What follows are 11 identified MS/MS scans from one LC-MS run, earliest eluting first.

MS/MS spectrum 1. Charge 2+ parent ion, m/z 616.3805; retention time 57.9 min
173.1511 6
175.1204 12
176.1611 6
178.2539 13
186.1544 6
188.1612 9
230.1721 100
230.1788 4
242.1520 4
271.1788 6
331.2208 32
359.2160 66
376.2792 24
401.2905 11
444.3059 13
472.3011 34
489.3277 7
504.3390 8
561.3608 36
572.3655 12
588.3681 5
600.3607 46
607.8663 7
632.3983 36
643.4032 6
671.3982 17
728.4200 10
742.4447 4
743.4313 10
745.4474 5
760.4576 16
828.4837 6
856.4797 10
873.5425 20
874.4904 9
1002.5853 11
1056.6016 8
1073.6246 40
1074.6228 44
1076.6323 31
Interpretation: [TMT6plex]-ELQAGQK[TMT6plex]
Probability correct: 0.99
Runners-up: -
Calculated mass: 1230.7338 Da
Precursor error: +10.3 ppm
Explained intensity: 68%
Backbone bonds with an ion: 6 of 6
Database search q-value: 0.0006
Protein's organism: Desulfitobacterium hafniense
Residues whose order the peaks leave open: none
Ion assignments:
173.1511 6 n/a
175.1204 12 n/a
176.1611 6 n/a
178.2539 13 n/a
186.1544 6 n/a
188.1612 9 n/a
230.1721 100 cleaved tag
230.1788 4 n/a
242.1520 4 LQ internal
271.1788 6 n/a
331.2208 32 a1
359.2160 66 b1
376.2792 24 y1
401.2905 11 n/a
444.3059 13 a2
472.3011 34 b2
489.3277 7 n/a
504.3390 8 y2
561.3608 36 y3
572.3655 12 a3
588.3681 5 n/a
600.3607 46 b3
607.8663 7 parent-NH3^2
632.3983 36 y4
643.4032 6 a4
671.3982 17 b4
728.4200 10 b5
742.4447 4 n/a
743.4313 10 y5-NH3
745.4474 5 n/a
760.4576 16 y5
828.4837 6 a6
856.4797 10 b6
873.5425 20 y6
874.4904 9 n/a
1002.5853 11 n/a
1056.6016 8 n/a
1073.6246 40 n/a
1074.6228 44 n/a
1076.6323 31 n/a

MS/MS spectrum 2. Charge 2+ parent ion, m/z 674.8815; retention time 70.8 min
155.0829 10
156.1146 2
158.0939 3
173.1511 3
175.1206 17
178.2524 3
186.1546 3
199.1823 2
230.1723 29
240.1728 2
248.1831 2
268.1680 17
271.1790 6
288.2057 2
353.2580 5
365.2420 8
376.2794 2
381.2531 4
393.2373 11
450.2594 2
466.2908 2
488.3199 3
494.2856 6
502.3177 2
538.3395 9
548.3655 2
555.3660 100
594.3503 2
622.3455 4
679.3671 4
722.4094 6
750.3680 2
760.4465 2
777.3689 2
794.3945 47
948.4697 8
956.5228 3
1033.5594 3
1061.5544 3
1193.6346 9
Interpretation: [TMT6plex]-YTQGDPGLIR
Probability correct: 0.99
Runners-up: -
Calculated mass: 1347.7350 Da
Precursor error: +10.0 ppm
Explained intensity: 85%
Backbone bonds with an ion: 8 of 9
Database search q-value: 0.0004
Protein's organism: Desulfitobacterium hafniense
Residues whose order the peaks leave open: P6-G7
Ion assignments:
155.0829 10 PG internal
156.1146 2 n/a
158.0939 3 y1-NH3
173.1511 3 n/a
175.1206 17 y1
178.2524 3 n/a
186.1546 3 n/a
199.1823 2 n/a
230.1723 29 cleaved tag
240.1728 2 n/a
248.1831 2 n/a
268.1680 17 PGL internal
271.1790 6 y2-NH3
288.2057 2 y2
353.2580 5 n/a
365.2420 8 a1
376.2794 2 n/a
381.2531 4 PGLI internal
393.2373 11 b1
450.2594 2 n/a
466.2908 2 a2
488.3199 3 n/a
494.2856 6 b2
502.3177 2 n/a
538.3395 9 y5-NH3
548.3655 2 n/a
555.3660 100 y5
594.3503 2 a3
622.3455 4 b3
679.3671 4 b4
722.4094 6 n/a
750.3680 2 n/a
760.4465 2 n/a
777.3689 2 b5-NH3
794.3945 47 b5
948.4697 8 b7
956.5228 3 y9
1033.5594 3 a8
1061.5544 3 b8
1193.6346 9 n/a

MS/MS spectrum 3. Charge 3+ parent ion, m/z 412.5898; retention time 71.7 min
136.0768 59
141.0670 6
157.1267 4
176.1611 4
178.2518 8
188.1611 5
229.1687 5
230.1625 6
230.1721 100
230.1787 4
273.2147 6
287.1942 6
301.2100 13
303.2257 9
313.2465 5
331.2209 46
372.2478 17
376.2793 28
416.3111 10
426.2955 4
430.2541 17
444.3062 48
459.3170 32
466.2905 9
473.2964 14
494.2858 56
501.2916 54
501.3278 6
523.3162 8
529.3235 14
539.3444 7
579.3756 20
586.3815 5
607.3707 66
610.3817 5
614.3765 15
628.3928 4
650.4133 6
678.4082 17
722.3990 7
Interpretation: [TMT6plex]-AAELVM[Oxidation]K[TMT6plex]
Probability correct: 0.99
Runners-up: -
Calculated mass: 1234.7361 Da
Precursor error: +9.3 ppm
Explained intensity: 39%
Backbone bonds with an ion: 6 of 6
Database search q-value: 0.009
Protein's organism: Desulfitobacterium hafniense
Residues whose order the peaks leave open: none
Ion assignments:
136.0768 59 n/a
141.0670 6 n/a
157.1267 4 n/a
176.1611 4 n/a
178.2518 8 n/a
188.1611 5 n/a
229.1687 5 n/a
230.1625 6 n/a
230.1721 100 cleaved tag
230.1787 4 n/a
273.2147 6 a1
287.1942 6 n/a
301.2100 13 b1
303.2257 9 n/a
313.2465 5 n/a
331.2209 46 n/a
372.2478 17 b2
376.2793 28 y1
416.3111 10 n/a
426.2955 4 n/a
430.2541 17 n/a
444.3062 48 n/a
459.3170 32 y2-CH4SO
466.2905 9 n/a
473.2964 14 a3
494.2858 56 n/a
501.2916 54 b3
501.3278 6 n/a
523.3162 8 y2
529.3235 14 n/a
539.3444 7 n/a
579.3756 20 n/a
586.3815 5 a4
607.3707 66 n/a
610.3817 5 n/a
614.3765 15 b4
628.3928 4 n/a
650.4133 6 n/a
678.4082 17 n/a
722.3990 7 n/a

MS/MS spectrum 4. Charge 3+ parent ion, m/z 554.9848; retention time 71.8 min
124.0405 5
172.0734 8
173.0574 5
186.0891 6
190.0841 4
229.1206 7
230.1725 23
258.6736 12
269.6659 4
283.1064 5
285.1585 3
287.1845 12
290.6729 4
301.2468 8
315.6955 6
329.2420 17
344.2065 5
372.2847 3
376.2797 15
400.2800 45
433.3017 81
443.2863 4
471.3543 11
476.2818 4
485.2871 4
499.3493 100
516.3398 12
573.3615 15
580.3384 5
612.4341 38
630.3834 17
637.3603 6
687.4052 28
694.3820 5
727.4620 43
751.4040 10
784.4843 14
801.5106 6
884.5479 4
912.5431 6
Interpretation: [TMT6plex]-VAVIDGQGGGM[Oxidation]GK[TMT6plex]
Probability correct: 0.99
Runners-up: -
Calculated mass: 1661.9176 Da
Precursor error: +9.0 ppm
Explained intensity: 90%
Backbone bonds with an ion: 12 of 12
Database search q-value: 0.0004
Protein's organism: Desulfitobacterium hafniense
Residues whose order the peaks leave open: none
Ion assignments:
124.0405 5 n/a
172.0734 8 GGG internal
173.0574 5 DG internal
186.0891 6 GQ internal
190.0841 4 n/a
229.1206 7 ID internal
230.1725 23 cleaved tag
258.6736 12 y3-CH4SO^2
269.6659 4 n/a
283.1064 5 n/a
285.1585 3 n/a
287.1845 12 n/a
290.6729 4 y3^2
301.2468 8 a1
315.6955 6 n/a
329.2420 17 b1
344.2065 5 n/a
372.2847 3 a2
376.2797 15 y1
400.2800 45 b2
433.3017 81 y2
443.2863 4 n/a
471.3543 11 a3
476.2818 4 n/a
485.2871 4 n/a
499.3493 100 b3
516.3398 12 y3-CH4SO
573.3615 15 y4-CH4SO
580.3384 5 y3
612.4341 38 b4
630.3834 17 y5-CH4SO
637.3603 6 y4
687.4052 28 y6-CH4SO
694.3820 5 y5
727.4620 43 b5
751.4040 10 y6
784.4843 14 b6
801.5106 6 n/a
884.5479 4 a7
912.5431 6 b7

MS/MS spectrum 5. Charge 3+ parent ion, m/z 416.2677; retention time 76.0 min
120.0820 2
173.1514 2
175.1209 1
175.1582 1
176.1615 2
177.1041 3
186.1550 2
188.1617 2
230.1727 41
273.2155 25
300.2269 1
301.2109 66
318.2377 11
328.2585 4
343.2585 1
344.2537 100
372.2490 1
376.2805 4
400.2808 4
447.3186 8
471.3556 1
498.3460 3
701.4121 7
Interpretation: [TMT6plex]-LGVSDVAK[TMT6plex]
Probability correct: 0.90
Runners-up: -
Calculated mass: 1245.7698 Da
Precursor error: +9.2 ppm
Explained intensity: 23%
Backbone bonds with an ion: 5 of 7
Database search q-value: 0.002
Protein's organism: Desulfitobacterium hafniense
Residues whose order the peaks leave open: V3-D5
Ion assignments:
120.0820 2 n/a
173.1514 2 n/a
175.1209 1 n/a
175.1582 1 n/a
176.1615 2 n/a
177.1041 3 n/a
186.1550 2 n/a
188.1617 2 n/a
230.1727 41 cleaved tag
273.2155 25 n/a
300.2269 1 n/a
301.2109 66 n/a
318.2377 11 n/a
328.2585 4 n/a
343.2585 1 b1
344.2537 100 n/a
372.2490 1 n/a
376.2805 4 y1
400.2808 4 b2
447.3186 8 y2
471.3556 1 a3
498.3460 3 n/a
701.4121 7 b5

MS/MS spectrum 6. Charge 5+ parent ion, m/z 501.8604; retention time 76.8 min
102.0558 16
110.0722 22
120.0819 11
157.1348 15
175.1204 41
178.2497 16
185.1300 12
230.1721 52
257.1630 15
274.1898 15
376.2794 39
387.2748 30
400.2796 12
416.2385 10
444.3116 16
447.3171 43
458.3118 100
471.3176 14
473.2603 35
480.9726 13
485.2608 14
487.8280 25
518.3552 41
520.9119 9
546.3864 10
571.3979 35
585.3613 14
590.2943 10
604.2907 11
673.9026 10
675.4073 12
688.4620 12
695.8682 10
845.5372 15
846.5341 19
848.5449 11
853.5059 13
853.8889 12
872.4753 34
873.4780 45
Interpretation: [TMT6plex]-HGGM[Oxidation]HFGTHPDSAEEVIALVR
Probability correct: 0.90
Runners-up: -
Calculated mass: 2504.2433 Da
Precursor error: +8.9 ppm
Explained intensity: 41%
Backbone bonds with an ion: 7 of 20
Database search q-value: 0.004
Protein's organism: Desulfitobacterium hafniense
Residues whose order the peaks leave open: H1-H9, P10-E14, E15-V16
Ion assignments:
102.0558 16 Imm-E
110.0722 22 Imm-H
120.0819 11 Imm-F
157.1348 15 n/a
175.1204 41 y1
178.2497 16 n/a
185.1300 12 n/a
230.1721 52 cleaved tag
257.1630 15 y2-NH3
274.1898 15 y2
376.2794 39 n/a
387.2748 30 y3
400.2796 12 n/a
416.2385 10 n/a
444.3116 16 n/a
447.3171 43 n/a
458.3118 100 y4
471.3176 14 n/a
473.2603 35 n/a
480.9726 13 n/a
485.2608 14 n/a
487.8280 25 n/a
518.3552 41 n/a
520.9119 9 n/a
546.3864 10 n/a
571.3979 35 y5
585.3613 14 n/a
590.2943 10 n/a
604.2907 11 b9^2
673.9026 10 n/a
675.4073 12 n/a
688.4620 12 n/a
695.8682 10 n/a
845.5372 15 n/a
846.5341 19 n/a
848.5449 11 n/a
853.5059 13 n/a
853.8889 12 b14^2
872.4753 34 n/a
873.4780 45 n/a

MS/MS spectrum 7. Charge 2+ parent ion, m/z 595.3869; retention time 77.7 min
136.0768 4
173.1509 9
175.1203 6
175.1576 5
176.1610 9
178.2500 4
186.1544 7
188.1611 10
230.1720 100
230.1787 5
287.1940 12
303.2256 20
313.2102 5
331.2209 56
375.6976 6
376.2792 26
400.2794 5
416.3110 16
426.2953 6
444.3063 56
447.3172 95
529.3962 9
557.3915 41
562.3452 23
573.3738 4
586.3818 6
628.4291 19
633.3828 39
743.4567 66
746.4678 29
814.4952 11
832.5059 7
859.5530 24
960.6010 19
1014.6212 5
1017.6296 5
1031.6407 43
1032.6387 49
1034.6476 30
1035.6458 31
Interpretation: [TMT6plex]-TLLADAK[TMT6plex]
Probability correct: 0.99
Runners-up: -
Calculated mass: 1188.7484 Da
Precursor error: +9.1 ppm
Explained intensity: 70%
Backbone bonds with an ion: 6 of 6
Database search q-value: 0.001
Protein's organism: Desulfitobacterium hafniense
Residues whose order the peaks leave open: none
Ion assignments:
136.0768 4 n/a
173.1509 9 n/a
175.1203 6 n/a
175.1576 5 n/a
176.1610 9 n/a
178.2500 4 n/a
186.1544 7 n/a
188.1611 10 n/a
230.1720 100 cleaved tag
230.1787 5 n/a
287.1940 12 n/a
303.2256 20 a1
313.2102 5 n/a
331.2209 56 b1
375.6976 6 n/a
376.2792 26 y1
400.2794 5 n/a
416.3110 16 a2
426.2953 6 b2-H2O
444.3063 56 b2
447.3172 95 y2
529.3962 9 a3
557.3915 41 b3
562.3452 23 y3
573.3738 4 n/a
586.3818 6 parent-H2O^2
628.4291 19 b4
633.3828 39 y4
743.4567 66 b5
746.4678 29 y5
814.4952 11 b6
832.5059 7 n/a
859.5530 24 y6
960.6010 19 n/a
1014.6212 5 n/a
1017.6296 5 n/a
1031.6407 43 n/a
1032.6387 49 n/a
1034.6476 30 n/a
1035.6458 31 n/a

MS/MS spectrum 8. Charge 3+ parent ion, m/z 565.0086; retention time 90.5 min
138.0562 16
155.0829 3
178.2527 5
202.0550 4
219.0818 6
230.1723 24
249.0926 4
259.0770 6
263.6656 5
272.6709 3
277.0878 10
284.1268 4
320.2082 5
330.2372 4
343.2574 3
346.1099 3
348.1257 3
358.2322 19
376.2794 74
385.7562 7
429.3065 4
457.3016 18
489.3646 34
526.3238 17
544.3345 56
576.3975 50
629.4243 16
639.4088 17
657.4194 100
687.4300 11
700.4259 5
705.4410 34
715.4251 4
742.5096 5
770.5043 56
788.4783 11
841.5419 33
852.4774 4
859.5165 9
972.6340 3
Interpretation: [TMT6plex]-QVSLLAM[Oxidation]ESIK[TMT6plex]
Probability correct: 0.99
Runners-up: -
Calculated mass: 1691.9897 Da
Precursor error: +8.4 ppm
Explained intensity: 90%
Backbone bonds with an ion: 10 of 10
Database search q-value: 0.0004
Protein's organism: Desulfitobacterium hafniense
Residues whose order the peaks leave open: none
Ion assignments:
138.0562 16 n/a
155.0829 3 n/a
178.2527 5 n/a
202.0550 4 n/a
219.0818 6 AM[Oxidation] internal
230.1723 24 cleaved tag
249.0926 4 M[Oxidation]E-CO internal
259.0770 6 M[Oxidation]E-H2O internal
263.6656 5 n/a
272.6709 3 n/a
277.0878 10 M[Oxidation]E internal
284.1268 4 n/a
320.2082 5 n/a
330.2372 4 a1
343.2574 3 n/a
346.1099 3 n/a
348.1257 3 AM[Oxidation]E internal
358.2322 19 b1
376.2794 74 y1
385.7562 7 n/a
429.3065 4 a2
457.3016 18 b2
489.3646 34 y2
526.3238 17 b3-H2O
544.3345 56 b3
576.3975 50 y3
629.4243 16 a4
639.4088 17 b4-H2O
657.4194 100 b4
687.4300 11 y4-H2O
700.4259 5 n/a
705.4410 34 y4
715.4251 4 n/a
742.5096 5 a5
770.5043 56 b5
788.4783 11 y5-CH4SO
841.5419 33 b6
852.4774 4 y5
859.5165 9 y6-CH4SO
972.6340 3 n/a

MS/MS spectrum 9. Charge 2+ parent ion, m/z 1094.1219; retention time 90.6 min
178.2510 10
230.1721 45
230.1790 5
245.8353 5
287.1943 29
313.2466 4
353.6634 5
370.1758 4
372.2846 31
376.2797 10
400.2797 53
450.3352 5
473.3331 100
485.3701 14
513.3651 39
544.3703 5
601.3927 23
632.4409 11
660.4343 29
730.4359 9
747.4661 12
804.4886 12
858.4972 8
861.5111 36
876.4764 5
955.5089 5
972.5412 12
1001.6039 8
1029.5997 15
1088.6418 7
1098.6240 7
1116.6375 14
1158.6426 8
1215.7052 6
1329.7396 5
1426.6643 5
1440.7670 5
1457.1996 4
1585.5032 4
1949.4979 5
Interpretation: [TMT6plex]-GIIFSGGPASVNQEGAPK[TMT6plex]
Probability correct: 0.99
Runners-up: -
Calculated mass: 2186.2101 Da
Precursor error: +8.7 ppm
Explained intensity: 90%
Backbone bonds with an ion: 16 of 17
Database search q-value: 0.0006
Protein's organism: Desulfitobacterium hafniense
Residues whose order the peaks leave open: P8-A9
Ion assignments:
178.2510 10 n/a
230.1721 45 cleaved tag
230.1790 5 n/a
245.8353 5 n/a
287.1943 29 b1
313.2466 4 n/a
353.6634 5 n/a
370.1758 4 n/a
372.2846 31 a2
376.2797 10 y1
400.2797 53 b2
450.3352 5 n/a
473.3331 100 y2
485.3701 14 a3
513.3651 39 b3
544.3703 5 y3
601.3927 23 y4
632.4409 11 a4
660.4343 29 b4
730.4359 9 y5
747.4661 12 b5
804.4886 12 b6
858.4972 8 y6
861.5111 36 b7
876.4764 5 n/a
955.5089 5 y7-NH3
972.5412 12 y7
1001.6039 8 a9
1029.5997 15 b9
1088.6418 7 a10
1098.6240 7 b10-H2O
1116.6375 14 b10
1158.6426 8 y9
1215.7052 6 b11
1329.7396 5 b12
1426.6643 5 n/a
1440.7670 5 y13
1457.1996 4 n/a
1585.5032 4 n/a
1949.4979 5 n/a

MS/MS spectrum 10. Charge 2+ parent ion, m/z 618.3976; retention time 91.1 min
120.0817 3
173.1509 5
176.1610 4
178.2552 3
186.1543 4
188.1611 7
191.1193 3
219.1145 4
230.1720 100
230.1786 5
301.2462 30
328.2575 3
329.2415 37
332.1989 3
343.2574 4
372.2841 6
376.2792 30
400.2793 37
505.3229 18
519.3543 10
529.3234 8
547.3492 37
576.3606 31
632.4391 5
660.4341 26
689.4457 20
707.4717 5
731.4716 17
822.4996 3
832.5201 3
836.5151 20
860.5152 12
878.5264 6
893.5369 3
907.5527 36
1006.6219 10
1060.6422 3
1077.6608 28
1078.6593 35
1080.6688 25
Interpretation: [TMT6plex]-VAFLAEK[TMT6plex]
Probability correct: 0.99
Runners-up: -
Calculated mass: 1234.7691 Da
Precursor error: +9.3 ppm
Explained intensity: 75%
Backbone bonds with an ion: 6 of 6
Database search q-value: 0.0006
Protein's organism: Desulfitobacterium hafniense
Residues whose order the peaks leave open: none
Ion assignments:
120.0817 3 Imm-F
173.1509 5 n/a
176.1610 4 n/a
178.2552 3 n/a
186.1543 4 n/a
188.1611 7 n/a
191.1193 3 AF-CO internal
219.1145 4 AF internal
230.1720 100 cleaved tag
230.1786 5 n/a
301.2462 30 a1
328.2575 3 n/a
329.2415 37 b1
332.1989 3 AFL internal
343.2574 4 n/a
372.2841 6 a2
376.2792 30 y1
400.2793 37 b2
505.3229 18 y2
519.3543 10 a3
529.3234 8 n/a
547.3492 37 b3
576.3606 31 y3
632.4391 5 a4
660.4341 26 b4
689.4457 20 y4
707.4717 5 n/a
731.4716 17 b5
822.4996 3 n/a
832.5201 3 a6
836.5151 20 y5
860.5152 12 b6
878.5264 6 n/a
893.5369 3 n/a
907.5527 36 y6
1006.6219 10 n/a
1060.6422 3 n/a
1077.6608 28 n/a
1078.6593 35 n/a
1080.6688 25 n/a

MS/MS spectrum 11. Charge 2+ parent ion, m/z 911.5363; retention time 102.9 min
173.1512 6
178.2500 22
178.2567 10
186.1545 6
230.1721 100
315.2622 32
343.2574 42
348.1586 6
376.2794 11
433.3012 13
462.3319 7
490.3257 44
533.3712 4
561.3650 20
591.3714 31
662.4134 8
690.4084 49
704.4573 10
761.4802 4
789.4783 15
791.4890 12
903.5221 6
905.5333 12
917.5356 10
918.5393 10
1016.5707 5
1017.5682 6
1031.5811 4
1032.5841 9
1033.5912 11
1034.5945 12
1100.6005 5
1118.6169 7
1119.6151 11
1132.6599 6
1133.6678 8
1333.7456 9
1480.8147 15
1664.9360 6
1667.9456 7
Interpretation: [TMT6plex]-IFAEVQNSITGGK[TMT6plex]
Probability correct: 0.99
Runners-up: -
Calculated mass: 1821.0402 Da
Precursor error: +9.8 ppm
Explained intensity: 81%
Backbone bonds with an ion: 11 of 12
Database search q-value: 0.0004
Protein's organism: Desulfitobacterium hafniense
Residues whose order the peaks leave open: T10-G11
Ion assignments:
173.1512 6 n/a
178.2500 22 n/a
178.2567 10 n/a
186.1545 6 n/a
230.1721 100 cleaved tag
315.2622 32 a1
343.2574 42 b1
348.1586 6 FAE internal
376.2794 11 y1
433.3012 13 y2
462.3319 7 a2
490.3257 44 b2
533.3712 4 a3
561.3650 20 b3
591.3714 31 y4
662.4134 8 a4
690.4084 49 b4
704.4573 10 y5
761.4802 4 a5
789.4783 15 b5
791.4890 12 y6
903.5221 6 n/a
905.5333 12 y7
917.5356 10 b6
918.5393 10 b6 iso1
1016.5707 5 y8-NH3
1017.5682 6 y8-NH3 iso1
1031.5811 4 b7
1032.5841 9 n/a
1033.5912 11 y8
1034.5945 12 y8 iso1
1100.6005 5 b8-H2O
1118.6169 7 b8
1119.6151 11 n/a
1132.6599 6 y9
1133.6678 8 n/a
1333.7456 9 n/a
1480.8147 15 n/a
1664.9360 6 n/a
1667.9456 7 n/a

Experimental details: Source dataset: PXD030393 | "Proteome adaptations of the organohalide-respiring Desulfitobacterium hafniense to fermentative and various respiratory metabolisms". The sample derives from Desulfitobacterium hafniense DCB-2. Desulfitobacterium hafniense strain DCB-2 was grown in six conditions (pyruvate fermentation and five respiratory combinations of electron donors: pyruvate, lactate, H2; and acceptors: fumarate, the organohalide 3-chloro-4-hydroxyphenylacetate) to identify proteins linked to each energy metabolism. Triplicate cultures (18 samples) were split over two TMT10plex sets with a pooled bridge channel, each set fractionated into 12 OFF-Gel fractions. Sample details: strain: DCB-2; material: cells; extract: OFF-Gel peptide fraction; fraction: 06. Digested with trypsin. Fragmentation: HCD; instrument: Orbitrap Fusion Lumos.